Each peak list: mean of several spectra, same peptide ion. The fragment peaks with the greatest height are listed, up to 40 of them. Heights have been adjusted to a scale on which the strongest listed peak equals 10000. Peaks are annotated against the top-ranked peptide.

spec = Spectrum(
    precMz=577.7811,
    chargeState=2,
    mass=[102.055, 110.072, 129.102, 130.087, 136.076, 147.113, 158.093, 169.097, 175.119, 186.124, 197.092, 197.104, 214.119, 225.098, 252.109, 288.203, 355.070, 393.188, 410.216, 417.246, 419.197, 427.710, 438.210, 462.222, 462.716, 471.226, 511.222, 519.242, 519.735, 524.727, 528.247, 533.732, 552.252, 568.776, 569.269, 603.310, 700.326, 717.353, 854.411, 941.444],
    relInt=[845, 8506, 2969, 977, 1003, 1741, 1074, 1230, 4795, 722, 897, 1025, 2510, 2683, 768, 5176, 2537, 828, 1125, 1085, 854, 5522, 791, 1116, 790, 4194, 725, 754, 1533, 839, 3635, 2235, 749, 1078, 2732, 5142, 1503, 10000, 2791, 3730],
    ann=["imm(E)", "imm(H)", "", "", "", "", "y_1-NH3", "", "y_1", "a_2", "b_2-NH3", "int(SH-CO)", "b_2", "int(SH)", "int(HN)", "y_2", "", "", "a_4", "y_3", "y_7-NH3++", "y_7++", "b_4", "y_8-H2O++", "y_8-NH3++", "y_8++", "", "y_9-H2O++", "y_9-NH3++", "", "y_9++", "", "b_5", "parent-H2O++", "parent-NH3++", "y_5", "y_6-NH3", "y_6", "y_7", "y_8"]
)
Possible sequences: {"VNSHNGEELR": "confident"}
Modifications: none; Monoisotopic mass: 1153.5476 Da; Intensity explained: 84%; Protein match: Phosphoribosylformylglycinamidine synthase (purL, P15254); Residues: 396-405; Residues the ladder does not order: G6-E7

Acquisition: Organism of origin: Escherichia coli. Frag. method: HCD.